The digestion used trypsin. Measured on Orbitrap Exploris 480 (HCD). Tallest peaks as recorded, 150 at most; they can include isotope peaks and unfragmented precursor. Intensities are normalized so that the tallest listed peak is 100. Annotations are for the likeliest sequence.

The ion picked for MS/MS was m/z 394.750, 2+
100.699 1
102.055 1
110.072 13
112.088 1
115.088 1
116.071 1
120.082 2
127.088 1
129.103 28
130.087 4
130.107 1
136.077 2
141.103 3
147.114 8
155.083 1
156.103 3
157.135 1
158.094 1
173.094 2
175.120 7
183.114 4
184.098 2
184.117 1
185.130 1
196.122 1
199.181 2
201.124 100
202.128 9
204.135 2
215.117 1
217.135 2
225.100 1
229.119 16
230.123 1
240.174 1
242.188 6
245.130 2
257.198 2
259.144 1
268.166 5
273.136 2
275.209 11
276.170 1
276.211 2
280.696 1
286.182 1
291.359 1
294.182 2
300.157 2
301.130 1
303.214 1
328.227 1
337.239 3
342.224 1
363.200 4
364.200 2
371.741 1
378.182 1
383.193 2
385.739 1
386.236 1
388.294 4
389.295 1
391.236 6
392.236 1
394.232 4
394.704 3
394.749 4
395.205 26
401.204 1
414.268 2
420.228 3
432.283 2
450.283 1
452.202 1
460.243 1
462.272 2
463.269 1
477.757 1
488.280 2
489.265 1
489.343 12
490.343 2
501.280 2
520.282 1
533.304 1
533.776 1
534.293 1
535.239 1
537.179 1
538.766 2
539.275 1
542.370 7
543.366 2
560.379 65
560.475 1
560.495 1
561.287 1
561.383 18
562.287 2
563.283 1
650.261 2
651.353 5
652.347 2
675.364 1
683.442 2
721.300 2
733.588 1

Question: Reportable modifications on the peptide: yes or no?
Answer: No, none to report.

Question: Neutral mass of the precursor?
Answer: From (m/z − 1.00728) × 2 we get 787.485 Da.

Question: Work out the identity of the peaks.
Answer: y1 = 147.114; y2 = 275.209; y3 = 388.294; y4 = 489.343; y5 = 560.379; y5++ = 280.696; y6++ = 337.239; b2 = 229.119; b3 = 300.157; b4 = 401.204; y1-H2O = 129.103; y1-NH3 = 130.087; y2-H2O = 257.198; y5-H2O = 542.370; y6-H2O++ = 328.227; b4-H2O = 383.193; a2 = 201.124; p++ = 394.749; internal-AT-H2O = 155.083; internal-IA-CO = 157.135; internal-AT = 173.094; internal-IA = 185.130; internal-IK = 242.188; y1-H2O isotope = 130.107; a2 isotope = 202.128; b2 isotope = 230.123; y2 isotope = 276.211; y3 isotope = 389.295; y4 isotope = 490.343

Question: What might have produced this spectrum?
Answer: DIATIKK
Est. probability: 0.99